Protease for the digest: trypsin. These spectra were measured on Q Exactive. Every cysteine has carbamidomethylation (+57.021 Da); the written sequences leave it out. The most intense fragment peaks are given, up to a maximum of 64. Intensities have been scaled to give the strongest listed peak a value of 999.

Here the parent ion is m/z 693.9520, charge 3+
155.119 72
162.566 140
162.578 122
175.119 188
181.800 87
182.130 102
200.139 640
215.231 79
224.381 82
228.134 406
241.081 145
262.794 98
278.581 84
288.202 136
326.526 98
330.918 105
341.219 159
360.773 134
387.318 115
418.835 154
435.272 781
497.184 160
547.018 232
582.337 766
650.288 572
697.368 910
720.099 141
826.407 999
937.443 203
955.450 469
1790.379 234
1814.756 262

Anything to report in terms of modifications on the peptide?
Yes, this peptide has phosphorylation on S7.

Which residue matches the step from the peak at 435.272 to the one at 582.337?
The separation is 147.065, consistent with phenylalanine (F) at residue mass 147.068.

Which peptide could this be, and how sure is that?
NLLEEDS[Phospho]DEEEDFFLR, 99%

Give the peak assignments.
m/z 826.407: y6
m/z 697.368: y5
m/z 435.272: y3
m/z 582.337: y4
m/z 200.139: a2
m/z 955.450: y7
m/z 228.134: b2
m/z 937.443: y7-H2O
m/z 175.119: y1
m/z 341.219: b3
m/z 288.202: y2

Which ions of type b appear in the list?
b2 and b3.